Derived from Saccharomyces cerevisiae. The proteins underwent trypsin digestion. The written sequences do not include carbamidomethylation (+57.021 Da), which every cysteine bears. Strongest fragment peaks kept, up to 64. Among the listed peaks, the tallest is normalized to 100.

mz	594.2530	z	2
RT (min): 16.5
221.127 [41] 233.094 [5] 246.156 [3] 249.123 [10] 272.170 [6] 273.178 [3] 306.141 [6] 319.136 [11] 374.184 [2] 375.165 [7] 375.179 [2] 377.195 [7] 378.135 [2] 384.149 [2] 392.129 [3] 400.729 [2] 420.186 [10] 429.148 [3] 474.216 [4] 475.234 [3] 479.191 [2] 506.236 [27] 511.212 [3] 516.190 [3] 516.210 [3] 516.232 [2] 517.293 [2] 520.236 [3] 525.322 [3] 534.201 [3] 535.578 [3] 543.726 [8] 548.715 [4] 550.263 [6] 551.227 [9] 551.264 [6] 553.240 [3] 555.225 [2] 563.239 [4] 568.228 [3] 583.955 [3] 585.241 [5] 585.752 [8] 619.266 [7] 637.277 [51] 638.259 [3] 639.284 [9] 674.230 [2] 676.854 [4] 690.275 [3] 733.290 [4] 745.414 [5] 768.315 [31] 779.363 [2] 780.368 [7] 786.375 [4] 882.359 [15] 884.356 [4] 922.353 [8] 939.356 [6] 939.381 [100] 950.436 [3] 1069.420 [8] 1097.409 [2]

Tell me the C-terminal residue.
Residue: arginine (R).

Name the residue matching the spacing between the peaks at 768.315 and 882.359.
That is a gap of 114.044, so it matches asparagine (N) (residue mass 114.043).

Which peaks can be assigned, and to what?
| m/z | ion |
|---|---|
| 221.127 | a2 |
| 246.156 | y2 |
| 249.123 | b2 |
| 306.141 | b3 |
| 319.136 | internal-FGN |
| 377.195 | y3 |
| 392.129 | internal-MME |
| 420.186 | b4 |
| 506.236 | y4 |
| 534.201 | b5-NH3 |
| 543.726 | y9(2+) |
| 551.227 | b5 |
| 585.241 | precursor-H2O(2+) |
| 619.266 | y5-H2O |
| 637.277 | y5 |
| 768.315 | y6 |
| 882.359 | y7 |
| 922.353 | y8-NH3 |
| 939.381 | y8 |
| 1069.420 | y9-NH3 |

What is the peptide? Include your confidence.
TFGNMMEMAR (99%)